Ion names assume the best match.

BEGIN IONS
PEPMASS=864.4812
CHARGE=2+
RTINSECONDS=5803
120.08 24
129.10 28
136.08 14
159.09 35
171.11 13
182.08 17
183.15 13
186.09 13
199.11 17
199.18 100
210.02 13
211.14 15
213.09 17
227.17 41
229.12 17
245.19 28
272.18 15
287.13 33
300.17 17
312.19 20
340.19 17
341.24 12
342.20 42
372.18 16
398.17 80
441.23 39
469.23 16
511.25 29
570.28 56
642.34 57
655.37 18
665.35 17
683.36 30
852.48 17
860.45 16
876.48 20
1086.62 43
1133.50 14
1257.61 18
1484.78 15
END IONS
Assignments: 245.19 (y2 +IL); 642.34 (y6); 852.48 (y8 +PL); 227.17 (b2 +LI); 342.20 (b3 +D); 876.48 (b8); 1086.62 (b10 +PL); 199.18 (a2); 312.19 (internal TPL); 398.17 (internal PDGQ); 511.25 (internal PDGQI); 120.08 (immonium F)
Match: LIDFGKTTPLPDGQIL, probable, 90%
PTMs: none
Formula: C80H130N18O24
Theoretical neutral mass: 1726.9505 Da
Share of listed intensity explained: 47%
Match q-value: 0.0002
Protein: Inositol-trisphosphate 3-kinase A (ITPKA, P23677)
Stretches of unproven order: F4-T8, P9-L10, P11-Q14

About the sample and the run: The sample derives from Homo sapiens. Conditions of this sample: material: prefrontal cortex, sarkosyl-insoluble filament extract; clinical group: FTLD-TDP type C; extract: sarkosyl-insoluble, chymotrypsin digest; fraction: 2. Digestion protease: chymotrypsin. Run on Q Exactive Plus, fragmented with HCD.